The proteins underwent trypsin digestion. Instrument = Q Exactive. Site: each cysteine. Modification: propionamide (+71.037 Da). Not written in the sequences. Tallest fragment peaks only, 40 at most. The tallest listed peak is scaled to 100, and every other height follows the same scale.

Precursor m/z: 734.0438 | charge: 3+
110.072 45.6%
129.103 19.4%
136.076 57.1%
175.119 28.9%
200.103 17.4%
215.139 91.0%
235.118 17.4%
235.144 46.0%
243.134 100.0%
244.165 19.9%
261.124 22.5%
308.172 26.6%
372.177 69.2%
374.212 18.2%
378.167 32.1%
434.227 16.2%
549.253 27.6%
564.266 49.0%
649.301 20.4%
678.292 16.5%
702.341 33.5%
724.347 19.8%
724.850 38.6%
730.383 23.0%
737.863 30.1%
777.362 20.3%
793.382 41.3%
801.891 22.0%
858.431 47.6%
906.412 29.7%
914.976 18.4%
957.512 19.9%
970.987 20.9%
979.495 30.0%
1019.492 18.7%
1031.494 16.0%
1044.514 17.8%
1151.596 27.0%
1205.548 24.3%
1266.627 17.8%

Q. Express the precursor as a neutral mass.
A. Taking the proton mass 1.00728 off the m/z and then multiplying by 3 gives 2199.110 Da.

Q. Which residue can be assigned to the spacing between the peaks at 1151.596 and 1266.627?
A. The gap equals 115.031 and corresponds to aspartate (D), which has a residue mass of 115.027.

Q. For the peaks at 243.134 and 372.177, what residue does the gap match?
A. The interval measures 129.043 and matches glutamate (E), residue mass 129.043.

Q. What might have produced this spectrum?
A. LEEIIQAHDGHNLNAQLER
Chance of being right: 0.99
Not ruled out: none

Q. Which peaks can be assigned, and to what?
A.
| m/z | ion |
|---|---|
| 110.072 | immonium H |
| 175.119 | y1 |
| 200.103 | internal-QA |
| 215.139 | a2 |
| 243.134 | b2 |
| 372.177 | b3 |
| 702.341 | y12++ |
| 730.383 | y6 |
| 737.863 | y13++ |
| 793.382 | y14-NH3++ |
| 801.891 | y14++ |
| 858.431 | y15++ |
| 914.976 | y16++ |
| 957.512 | y8 |
| 970.987 | y17-NH3++ |
| 979.495 | y17++ |
| 1151.596 | y10 |
| 1266.627 | y11 |

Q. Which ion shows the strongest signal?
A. m/z 243.134 represents b2, namely the first 2 residues (LE), charge 1+.